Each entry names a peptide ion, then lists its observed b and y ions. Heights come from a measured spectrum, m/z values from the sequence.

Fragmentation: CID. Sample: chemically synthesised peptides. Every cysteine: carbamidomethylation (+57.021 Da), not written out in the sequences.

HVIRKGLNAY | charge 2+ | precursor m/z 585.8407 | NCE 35
-----
495.304  100% b9++;
934.547  93% y8+;
237.135  46% b2+;
459.785  37% b8++;
517.311  33% y9++;
634.415  17% b5+;
1033.615  17% y9+;
804.520  16% b7+;
821.463  13% y7+;
665.362  10% y6+;
506.320  9% b4+;
537.267  7% y5+;
918.563  7% b8+;
182.081  6% y1+;
350.219  6% b3+;
691.436  6% b6+;
989.600  5% b9+;
402.764  4% b7++;
253.118  4% y2+;
367.161  3% y3+;
480.245  3% y4+;
411.235  2% y7++;
333.184  2% y6++;
346.222  1% b6++
-----

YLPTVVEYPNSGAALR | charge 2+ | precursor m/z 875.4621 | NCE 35
-----
737.388  100% y14++;
1176.594  41% b10+;
1176.601  41% y11+;
785.426  38% y8+;
948.490  28% y9+;
1077.532  26% y10+;
965.498  14% b8+;
802.435  9% b7+;
673.392  8% b6+;
574.324  7% b5+;
574.331  7% y6+;
1275.669  4% y12+;
1473.770  4% y14+;
487.299  1% y5+;
793.930  1% y15++;
475.255  1% b4+;
1575.805  1% b15+;
1320.647  1% b12+;
688.374  1% y7+;
688.862  1% y13++;
1391.684  1% b13+;
430.277  1% y4+;
359.240  1% y3+;
1376.717  1% y13+;
1263.626  1% b11+;
1462.721  1% b14+;
1062.551  1% b9+;
277.155  1% b2+;
288.203  1% y2+;
393.217  1% y8++;
374.207  1% b3+;
539.270  1% y10++;
474.749  1% y9++;
1586.854  1% y15+
-----

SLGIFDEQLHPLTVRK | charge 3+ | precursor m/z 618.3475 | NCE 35
-----
826.960  100% y14++;
741.907  98% y12++;
668.373  15% y11++;
371.229  8% b4+;
258.145  6% b3+;
798.449  6% y13++;
546.338  5% y9++;
201.123  4% b2+;
610.859  3% y10++;
518.297  2% b5+;
713.467  1% y6+;
425.767  1% y7++;
482.309  1% y8++;
357.237  1% y6++;
633.324  1% b6+;
503.330  1% y4+;
762.367  1% b7+;
1003.509  1% b9+;
883.502  1% y15++;
726.380  1% b13++;
1140.568  1% b10+;
675.856  1% b12++;
853.965  1% b15++;
963.610  1% y8+;
850.526  1% y7+;
890.425  1% b8+;
402.282  1% y3+;
303.214  1% y2+
-----

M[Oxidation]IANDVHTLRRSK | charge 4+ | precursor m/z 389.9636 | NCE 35
-----
432.909  100% y11+++;
332.874  85% y8+++;
449.272  24% y7++;
449.708  24% b8++;
470.604  16% y12+++;
470.914  16% b12+++;
561.234  14% b5+;
299.851  8% y7+++;
409.230  6% y10+++;
556.320  6% y9++;
261.127  5% b2+;
371.216  5% y9+++;
498.807  3% y8++;
613.342  3% y10++;
446.207  2% b4+;
648.860  1% y11++;
234.145  1% y2+;
330.219  1% y5++;
332.164  1% b3+;
441.903  1% b11+++;
147.113  1% y1+;
506.250  1% b9++;
399.184  1% b7++;
254.164  1% y6+++;
660.302  1% b6+;
662.351  1% b11++;
130.753  1% y3+++;
705.402  1% y12++
-----

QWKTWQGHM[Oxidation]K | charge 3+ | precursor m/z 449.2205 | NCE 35
-----
443.240  100% b3+;
431.207  5% y3+;
488.229  3% y4+;
600.274  2% b9++;
516.258  2% y8++;
609.298  1% y9++;
401.687  1% y6++;
147.113  1% y1+;
429.716  1% b6++;
365.687  1% b5++;
294.148  1% y2+;
544.288  1% b4+;
244.618  1% y4++;
315.145  1% b2+;
616.287  1% y5+;
216.107  1% y3++;
730.367  1% b5+;
458.227  1% b7++;
308.647  1% y5++;
452.211  1% y7++;
222.124  1% b3++;
903.414  1% y7+;
802.366  1% y6+
-----

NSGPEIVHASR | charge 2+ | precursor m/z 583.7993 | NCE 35
-----
483.262  100% y9++;
569.315  45% y5+;
470.247  43% y4+;
526.778  37% y10++;
454.751  25% y8++;
908.495  23% y8+;
682.399  16% y6+;
333.188  14% y3+;
965.516  12% y9+;
834.410  10% b8+;
905.448  6% b9+;
262.151  6% y2+;
202.082  5% b2+;
697.352  5% b7+;
598.283  4% b6+;
259.104  4% b3+;
811.442  4% y7+;
485.199  3% b5+;
992.480  2% b10+;
175.119  2% y1+;
341.703  1% y6++;
406.225  1% y7++;
453.227  1% b9++;
1052.548  1% y10+;
356.156  1% b4+;
417.709  1% b8++;
285.161  1% y5++
-----

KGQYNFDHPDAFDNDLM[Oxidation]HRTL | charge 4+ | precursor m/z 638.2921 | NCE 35
-----
882.866  100% b15++;
780.859  72% y13++;
808.022  70% y20+++;
768.331  59% b13++;
508.253  47% y8++;
526.310  31% y4+;
990.443  27% b8+;
673.345  26% y5+;
853.384  24% b7+;
674.819  19% y11++;
939.408  17% b16++;
495.725  17% b8++;
786.429  16% y6+;
393.718  16% y6++;
566.595  16% y14+++;
710.818  15% b12++;
746.329  14% y18+++;
675.620  13% b17+++;
601.765  13% b10++;
732.333  12% y12++;
825.353  10% b14++;
389.251  9% y3+;
588.913  9% b15+++;
263.658  6% y4++;
849.389  6% y14++;
337.176  6% y5++;
1012.926  5% b17++;
1118.990  5% y18++;
721.306  4% b18+++;
565.767  4% y9++;
691.974  4% y17+++;
477.246  4% b4+;
901.456  3% y7+;
626.608  3% b16+++;
591.289  3% b5+;
451.232  3% y7++;
1037.458  3% y17++;
1015.499  3% y8+;
474.214  2% b12+++;
738.357  2% b6+;
906.902  2% y15++;
544.251  2% b9++;
1087.496  2% b9+;
604.937  2% y15+++;
233.150  2% y2+;
377.513  1% y9+++;
296.148  1% b5++;
262.815  1% y6+++;
401.512  1% b10+++;
1130.526  1% y9+;
488.558  1% y12+++;
314.182  1% b3+;
369.682  1% b6++;
1202.522  1% b10+;
186.124  1% b2+;
512.557  1% b13+++;
225.120  1% y5+++;
450.215  1% y11+++;
425.191  1% b11+++;
427.196  1% b7++;
426.536  1% y10+++;
339.171  1% y8+++;
239.126  1% b4++;
195.129  1% y3++;
1277.594  1% y10+;
301.157  1% y7+++;
1348.631  1% y11+;
1273.560  1% b11+;
1081.455  1% b18++;
363.170  1% b9+++;
1463.658  1% y12+;
1420.628  1% b12+;
1560.711  1% y13+;
1210.030  1% b20++;
1649.698  1% b14+;
1159.506  1% b19++;
637.283  1% b11++;
1535.655  1% b13+
-----

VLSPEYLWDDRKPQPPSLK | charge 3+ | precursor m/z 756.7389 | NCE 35
-----
525.825  100% y9++;
526.287  100% b5+;
583.338  94% y10++;
733.891  73% y12++;
687.838  40% b11++;
300.192  33% b3+;
541.334  29% y5+;
766.446  26% y7+;
1085.071  26% y18++;
689.350  26% b6+;
912.968  20% b15++;
1005.010  20% b17++;
864.441  19% b14++;
640.852  18% y11++;
802.435  16% b7+;
1050.642  15% y9+;
1218.568  15% b10+;
669.393  14% y6+;
988.514  13% b8+;
1103.541  12% b9+;
260.197  10% y2+;
383.727  9% y7++;
894.541  7% y8+;
961.494  6% b16++;
1165.669  6% y10+;
397.245  5% b4+;
444.282  4% y4+;
800.412  3% b13++;
751.886  3% b12++;
213.160  3% b2+;
347.229  2% y3+;
1502.764  2% b12+;
271.171  2% y5++;
335.200  1% y6++;
1374.669  1% b11+;
1280.696  1% y11+
-----

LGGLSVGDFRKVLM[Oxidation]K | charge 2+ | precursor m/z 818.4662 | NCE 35
-----
937.565  100% y7+;
1109.614  66% y9+;
745.413  65% b14++;
790.497  50% y6+;
704.903  44% y12++;
1229.700  41% b12+;
699.367  40% b8+;
733.413  36% y13++;
1342.784  34% b13+;
671.896  31% b13++;
761.924  30% y14++;
1208.682  25% y10+;
615.354  24% b12++;
648.361  24% y11++;
604.845  17% y10++;
1130.632  17% b11+;
1295.714  16% y11+;
1002.537  16% b10+;
428.250  14% b5+;
1489.820  14% b14+;
634.396  14% y5+;
527.319  12% b6+;
294.148  12% y2+;
407.232  10% y3+;
1052.592  10% y8+;
555.310  8% y9++;
584.340  8% b7+;
469.286  8% y7++;
341.218  7% b4+;
506.301  7% y4+;
846.436  5% b9+;
1408.798  4% y12+;
228.134  1% b3+
-----

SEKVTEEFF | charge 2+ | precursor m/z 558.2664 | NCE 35
-----
950.447  100% b8+;
803.378  59% b7+;
475.727  44% b8++;
313.155  40% y2+;
674.336  26% b6+;
166.086  20% y1+;
545.293  18% b5+;
899.451  17% y7+;
444.245  16% b4+;
771.356  11% y6+;
442.197  11% y3+;
672.288  11% y5+;
571.240  10% y4+;
345.177  8% b3+;
217.082  6% b2+;
402.193  4% b7++;
514.750  1% y8++;
450.229  1% y7++;
337.671  1% b6++;
1028.494  1% y8+;
273.150  1% b5++
-----

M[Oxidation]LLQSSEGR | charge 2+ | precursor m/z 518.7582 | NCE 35
-----
663.306  100% y6+;
776.390  84% y7+;
374.211  67% b3+;
535.247  60% y5+;
261.127  45% b2+;
502.269  26% b4+;
448.215  20% y4+;
232.140  11% y2+;
589.301  8% b5+;
361.183  8% y3+;
805.376  5% b7+;
862.398  5% b8+;
889.474  5% y8+;
332.156  4% y6++;
175.119  3% y1+;
676.333  3% b6+;
445.241  1% y8++
-----

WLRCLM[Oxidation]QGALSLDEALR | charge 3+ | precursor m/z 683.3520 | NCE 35
-----
803.426  100% y7+;
566.773  91% b9++;
666.831  71% b11++;
603.310  66% y5+;
623.315  57% b10++;
916.510  57% y8+;
716.394  42% y6+;
780.887  23% b13++;
660.335  21% y12++;
723.373  20% b12++;
874.943  18% y15++;
845.408  17% b14++;
937.469  17% b16++;
880.927  16% b15++;
531.255  16% b8++;
488.283  15% y4+;
876.422  14% b6+;
987.547  12% y9+;
1044.568  12% y10+;
522.788  11% y10++;
502.744  11% b7++;
1132.539  9% b9+;
458.759  9% y8++;
438.715  9% b6++;
359.240  8% y3+;
616.302  8% b4+;
729.386  7% b5+;
796.892  7% y14++;
456.272  7% b3+;
931.485  6% y16++;
288.203  4% y2+;
494.277  4% y9++;
358.701  4% y6++;
1245.623  3% b10+;
1004.480  3% b7+;
402.217  2% y7++;
1172.627  2% y11+;
300.171  2% b2+;
1061.502  2% b8+;
365.197  1% b5++;
1332.655  1% b11+;
1445.739  1% b12+
-----